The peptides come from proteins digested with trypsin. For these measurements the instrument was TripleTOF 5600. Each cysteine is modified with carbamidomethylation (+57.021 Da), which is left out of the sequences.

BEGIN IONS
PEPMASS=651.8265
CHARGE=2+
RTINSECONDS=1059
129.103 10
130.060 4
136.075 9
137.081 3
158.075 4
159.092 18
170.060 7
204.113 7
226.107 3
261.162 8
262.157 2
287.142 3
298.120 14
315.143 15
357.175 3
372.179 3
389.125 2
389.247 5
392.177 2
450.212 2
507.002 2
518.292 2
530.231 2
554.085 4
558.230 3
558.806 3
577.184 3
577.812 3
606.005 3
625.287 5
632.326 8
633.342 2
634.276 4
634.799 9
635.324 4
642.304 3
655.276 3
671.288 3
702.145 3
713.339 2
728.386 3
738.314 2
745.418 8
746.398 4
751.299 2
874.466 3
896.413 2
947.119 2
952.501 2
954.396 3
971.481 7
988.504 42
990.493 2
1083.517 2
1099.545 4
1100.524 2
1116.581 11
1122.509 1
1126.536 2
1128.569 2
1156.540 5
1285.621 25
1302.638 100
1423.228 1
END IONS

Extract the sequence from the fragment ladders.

The precursor ion at m/z 651.8265 carries charge 2+, so its neutral mass is 1301.638 Da.

Reading from the C-terminal end, the y series starts at water plus a proton (19.018):
y(n) 389.247: +370.229 = an unresolved gap
y(n) 518.292: +129.045 = E
y(n) 632.326: +114.034 = N
y(n) 745.418: +113.092 = L/I
y(n) 874.466: +129.048 = E
y(n) 988.504: +114.038 = N
y(n) 1116.581: +128.077 = Q
Spacing between the final y ion and MH+: 186.06 = W

The b series is read from the N-terminus and starts from a proton (1.007):
b2 315.143: +314.136 = a gap, perhaps Q + W
b4 558.230: +243.087 = a gap, perhaps D + Q, or E + N, or G + W
b(n) 1156.540: +598.310 = an unresolved gap
Step from the last b ion to MH+ less water: 128.10 = K

Across the two ladders, b 1156.540 to the complement of y 389.247: 242.13 = a gap, perhaps E + L/I, or K + N

That gives WQNELNE[242.13 Da]K; these steps do not settle the rest. I and L are not distinguished.

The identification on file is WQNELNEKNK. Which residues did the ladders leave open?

242.13 Da is KN, whose residues add up to 242.138.
Peptide mass: 1301.636 Da (calculated).

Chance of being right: 99%
Annotation: y3 = 389.25 | y4 = 518.29 | y5 = 632.33 | y6 = 745.42 | y7 = 874.47 | y8 = 988.50 | y9 = 1116.58 | b2 = 315.14 | b4 = 558.23 | b9 = 1156.54 | y1-18 = 129.10 | y6-17 = 728.39 | y8-17 = 971.48 | y9-17 = 1099.55 | b2-17 = 298.12 | a4 = 530.23 | p = 1302.64 | int(NEL) = 357.18 | imm W = 159.09